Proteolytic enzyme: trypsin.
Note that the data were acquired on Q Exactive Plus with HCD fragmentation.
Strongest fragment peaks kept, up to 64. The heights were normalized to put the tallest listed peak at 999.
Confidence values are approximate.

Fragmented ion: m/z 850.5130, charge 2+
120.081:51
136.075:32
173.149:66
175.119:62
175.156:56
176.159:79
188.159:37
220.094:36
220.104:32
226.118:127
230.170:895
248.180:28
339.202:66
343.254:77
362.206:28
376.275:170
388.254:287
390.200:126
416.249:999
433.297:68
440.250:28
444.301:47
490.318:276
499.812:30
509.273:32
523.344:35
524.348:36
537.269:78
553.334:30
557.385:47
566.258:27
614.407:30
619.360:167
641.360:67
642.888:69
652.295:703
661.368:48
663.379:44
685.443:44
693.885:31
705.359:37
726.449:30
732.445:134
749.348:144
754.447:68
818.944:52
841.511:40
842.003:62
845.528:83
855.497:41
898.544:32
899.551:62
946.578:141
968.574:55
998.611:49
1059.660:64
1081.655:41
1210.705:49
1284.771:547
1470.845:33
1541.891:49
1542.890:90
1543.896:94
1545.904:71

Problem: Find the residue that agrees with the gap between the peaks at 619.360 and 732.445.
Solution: Measured gap 113.085 versus residue mass 113.084: a match to leucine or isoleucine (L/I).

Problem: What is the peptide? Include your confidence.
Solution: (tmt)-WPQITLIEGGK(tmt) - very high, 99%

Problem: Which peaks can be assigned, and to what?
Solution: y1 376.28, y2 433.30, y3 490.32, y4 619.36, y5 732.45, y6 845.53, y7 946.58, y8 1059.66, y10 1284.77, y10++ 642.89, b1 416.25, b3 641.36, b4 754.45, b5 855.50, b6 968.57, b7 1081.66, b8 1210.71, a1 388.25, a4 726.45, precursor-H2O++ 841.51, precursor-NH3++ 842.00, int(PQ) 226.12, int(PQI) 339.20, int(PQIT) 440.25, int(PQITL) 553.33, tag ion 230.17